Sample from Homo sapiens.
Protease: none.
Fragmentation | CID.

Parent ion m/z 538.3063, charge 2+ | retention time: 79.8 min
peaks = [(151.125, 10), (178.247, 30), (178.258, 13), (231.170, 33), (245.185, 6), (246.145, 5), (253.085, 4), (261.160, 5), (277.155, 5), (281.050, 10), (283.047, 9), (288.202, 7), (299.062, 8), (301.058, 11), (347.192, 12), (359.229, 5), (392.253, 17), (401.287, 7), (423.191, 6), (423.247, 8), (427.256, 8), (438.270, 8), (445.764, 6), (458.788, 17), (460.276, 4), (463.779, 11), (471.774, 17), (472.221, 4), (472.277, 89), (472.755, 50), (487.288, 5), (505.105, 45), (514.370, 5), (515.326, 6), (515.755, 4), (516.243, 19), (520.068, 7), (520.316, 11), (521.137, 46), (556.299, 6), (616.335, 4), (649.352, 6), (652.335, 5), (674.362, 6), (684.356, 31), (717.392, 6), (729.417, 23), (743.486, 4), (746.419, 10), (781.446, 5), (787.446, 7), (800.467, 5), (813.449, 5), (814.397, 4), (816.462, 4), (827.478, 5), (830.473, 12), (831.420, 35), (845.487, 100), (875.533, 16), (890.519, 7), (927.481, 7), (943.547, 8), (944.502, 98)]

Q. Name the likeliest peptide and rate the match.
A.
1) ILAEEQFIL, almost certain

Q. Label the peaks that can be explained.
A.
| m/z | ion |
|---|---|
| 944.502 | b8 |
| 831.420 | b7 |
| 684.356 | b6 |
| 392.253 | y3 |
| 520.316 | y4 |
| 427.256 | b4 |
| 927.481 | b8-17 |
| 649.352 | y5 |
| 245.185 | y2 |
| 556.299 | b5 |
| 814.397 | b7-17 |